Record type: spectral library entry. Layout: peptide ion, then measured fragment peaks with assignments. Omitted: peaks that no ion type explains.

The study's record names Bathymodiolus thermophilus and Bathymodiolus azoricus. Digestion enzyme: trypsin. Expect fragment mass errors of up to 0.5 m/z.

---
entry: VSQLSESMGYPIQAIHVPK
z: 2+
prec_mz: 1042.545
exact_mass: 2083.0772
mzs: [480.4, 664.4, 785.7, 792.6, 919.6, 1002.6, 1003.6, 1082.5, 1165.7, 1166.7, 1222.7, 1223.6, 1353.9, 1440.8, 1441.8, 1656.9, 1657.8, 1741.9, 1841.1, 1842.1]
intensities: [15, 8, 9, 10, 10, 100, 69, 18, 16, 9, 59, 22, 14, 22, 12, 10, 10, 14, 28, 34]
label: ["y4", "y6", "y14²⁺", "y7", "b9", "y9", "y9 13C", "b10", "y10", "y10 13C", "y11", "y11 13C", "y12", "y13", "y13 13C", "y15", "y15 13C", "b16", "b17", "b17 13C"]
Assignment confidence: confident, 99%